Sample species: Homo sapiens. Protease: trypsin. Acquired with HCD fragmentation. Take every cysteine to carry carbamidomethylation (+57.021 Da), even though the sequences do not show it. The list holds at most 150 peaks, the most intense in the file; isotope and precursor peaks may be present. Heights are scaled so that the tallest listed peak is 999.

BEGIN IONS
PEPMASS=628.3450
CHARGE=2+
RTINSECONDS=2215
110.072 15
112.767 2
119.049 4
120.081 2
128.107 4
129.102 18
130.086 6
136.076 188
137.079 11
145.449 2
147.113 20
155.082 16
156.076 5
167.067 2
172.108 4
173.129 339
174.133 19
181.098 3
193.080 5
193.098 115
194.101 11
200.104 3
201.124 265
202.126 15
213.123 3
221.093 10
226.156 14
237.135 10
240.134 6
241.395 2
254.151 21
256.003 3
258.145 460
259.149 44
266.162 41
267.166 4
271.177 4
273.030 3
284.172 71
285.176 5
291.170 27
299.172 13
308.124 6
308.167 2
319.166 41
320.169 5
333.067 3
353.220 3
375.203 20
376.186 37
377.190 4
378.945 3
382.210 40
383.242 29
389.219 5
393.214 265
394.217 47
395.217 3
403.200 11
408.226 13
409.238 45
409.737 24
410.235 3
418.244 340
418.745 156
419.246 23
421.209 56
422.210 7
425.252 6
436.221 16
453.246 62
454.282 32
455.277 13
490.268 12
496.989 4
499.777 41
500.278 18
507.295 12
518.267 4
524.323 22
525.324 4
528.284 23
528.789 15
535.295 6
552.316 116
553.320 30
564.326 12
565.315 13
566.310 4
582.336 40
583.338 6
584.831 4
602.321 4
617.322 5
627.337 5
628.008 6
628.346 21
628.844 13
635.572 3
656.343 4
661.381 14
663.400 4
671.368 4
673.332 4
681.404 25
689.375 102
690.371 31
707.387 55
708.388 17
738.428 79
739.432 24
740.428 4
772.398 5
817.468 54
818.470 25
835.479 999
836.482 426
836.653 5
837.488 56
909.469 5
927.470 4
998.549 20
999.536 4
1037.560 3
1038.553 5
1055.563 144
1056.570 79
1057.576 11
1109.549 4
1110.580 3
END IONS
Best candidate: SLGYPGVQAVHK, probability 0.99
Modifications: none
Molecular formula: C57H90N16O16
Monoisotopic mass: 1254.6721 Da
Mass error: +2.7 ppm
Intensity explained: 87%
Precursor neutral mass: 1254.675 Da
Residues the ladder does not order: none
Labelled peaks: immonium H 110.072, y1-H2O 129.102, y1-NH3 130.086, immonium Y 136.076, immonium Y M+1 137.079, y1 147.113, int(PG) 155.082, int(QA-CO) 172.108, a2 173.129, a2 M+1 174.133, int(GY-CO) 193.098, int(GY-CO) M+1 194.101, int(QA) 200.104, b2 201.124, b2 M+1 202.126, int(GY) 221.093, int(VH) 237.135, b3-H2O 240.134, int(PGV) 254.151, b3 258.145, b3 M+1 259.149, y2-H2O 266.162, y2-H2O M+1 267.166, y2 284.172, y2 M+1 285.176, int(VQA) 299.172, int(PGVQ) 382.210, y3 383.242, a4 393.214, a4 M+1 394.217, a4 M+2 395.217, b4-H2O 403.200, y8++ 418.244, y8++ M+1 418.745, y8++ M+2 419.246, b4 421.209, b4 M+1 422.210, int(PGVQA) 453.246, y4 454.282, a5 490.268, y9++ 499.777, y9++ M+1 500.278, b5 518.267, y10++ 528.284, y10++ M+1 528.789, int(PGVQAV) 552.316, int(PGVQAV) M+1 553.320, y5-NH3 565.315, y5 582.336, y5 M+1 583.338, y11++ 584.831, precursor++ 628.346, precursor++ M+1 628.844, b7-H2O 656.343, y6 681.404, y7 738.428, y7 M+1 739.432, y8 835.479, y8 M+1 836.482, y8 M+2 837.488, y9 998.549, y10 1055.563, y10 M+1 1056.570, y10 M+2 1057.576